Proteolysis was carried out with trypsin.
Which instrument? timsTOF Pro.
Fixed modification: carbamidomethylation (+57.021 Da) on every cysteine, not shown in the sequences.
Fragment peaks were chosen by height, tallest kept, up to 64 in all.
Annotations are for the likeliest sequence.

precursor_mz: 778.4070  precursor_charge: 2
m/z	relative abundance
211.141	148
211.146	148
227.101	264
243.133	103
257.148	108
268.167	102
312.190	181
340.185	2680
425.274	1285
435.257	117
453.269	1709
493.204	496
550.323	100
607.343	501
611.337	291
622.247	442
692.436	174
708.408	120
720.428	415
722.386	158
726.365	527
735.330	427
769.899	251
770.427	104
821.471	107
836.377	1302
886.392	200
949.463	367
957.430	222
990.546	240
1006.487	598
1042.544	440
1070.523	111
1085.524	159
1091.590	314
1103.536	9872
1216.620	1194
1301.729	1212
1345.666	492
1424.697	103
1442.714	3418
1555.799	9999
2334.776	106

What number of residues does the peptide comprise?
It contains 14 residues.

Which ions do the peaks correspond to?
  493.204 y4+
  622.247 y5+
  735.330 y6+
  836.377 y7+
  949.463 y8+
  1006.487 y9+
  1103.536 y10+
  1216.620 y11+
  1345.666 y12+
  1442.714 y13+
  211.146 b2+
  340.185 b3+
  453.269 b4+
  550.323 b5+
  607.343 b6+
  720.428 b7+
  821.471 b8+
  1085.524 y10-H2O+
  1424.697 y13-H2O+
  435.257 b4-H2O+
  312.190 a3+
  425.274 a4+
  692.436 a7+
  1555.799 p+
  227.101 PE internal
  243.133 EL internal
  268.167 LPG internal
  611.337 PGITLE internal

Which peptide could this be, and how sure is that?
LPELPGITLEDCAK
Assignment confidence: 99%
Other candidates: -

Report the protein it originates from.
Macrophage stimulating 1 (A0A8C1PLP4, Cyprinus carpio), residues 45 to 58; the same sequence is also encoded elsewhere (other genes: 9).

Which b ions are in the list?
b2, b3, b4, b5, b6, b7 and b8.

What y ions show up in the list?
y4, y5, y6, y7, y8, y9, y10, y11, y12 and y13.

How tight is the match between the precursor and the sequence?
The error is +2.0 ppm relative to the theoretical m/z of 778.4054.